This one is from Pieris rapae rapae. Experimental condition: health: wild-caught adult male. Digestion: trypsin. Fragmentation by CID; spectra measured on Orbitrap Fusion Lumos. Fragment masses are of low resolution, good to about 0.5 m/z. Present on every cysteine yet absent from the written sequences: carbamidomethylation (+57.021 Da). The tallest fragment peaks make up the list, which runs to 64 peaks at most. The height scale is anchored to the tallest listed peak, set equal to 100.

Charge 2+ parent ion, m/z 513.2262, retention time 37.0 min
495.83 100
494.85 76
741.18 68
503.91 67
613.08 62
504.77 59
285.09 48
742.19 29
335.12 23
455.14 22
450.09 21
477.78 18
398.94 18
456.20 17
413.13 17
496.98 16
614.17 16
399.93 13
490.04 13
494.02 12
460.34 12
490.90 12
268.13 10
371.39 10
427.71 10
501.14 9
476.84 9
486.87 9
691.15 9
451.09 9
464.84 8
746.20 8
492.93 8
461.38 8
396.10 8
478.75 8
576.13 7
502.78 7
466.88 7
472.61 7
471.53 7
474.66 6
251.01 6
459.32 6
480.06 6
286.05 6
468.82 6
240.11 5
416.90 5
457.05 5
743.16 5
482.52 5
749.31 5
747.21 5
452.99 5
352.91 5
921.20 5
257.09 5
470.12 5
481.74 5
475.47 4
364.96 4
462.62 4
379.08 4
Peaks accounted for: a3 (257.09); b3-NH3 (268.13); b3 (285.09); y2 (335.12); b4-NH3 (396.10); b4 (413.13); y6 2+ (427.71); y3 (450.09); y3 13C (451.09); precursor-H2O 2+ (503.91); b5 (576.13); y4 (613.08); y4 13C (614.17); b6 (691.15); y5 (741.18); y5 13C (742.19)
Candidate: NGLQYDCR (secure)
PTMs: only the fixed ones; Monoisotopic mass: 1024.4396 Da; Precursor error: -1.7 ppm; Bond coverage: 5 of 7; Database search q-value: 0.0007; Protein match: Uncharacterized protein (PMACD_LOCUS2905, A0A821NUR2); Order not shown by the fragments: N1-G2, C7-R8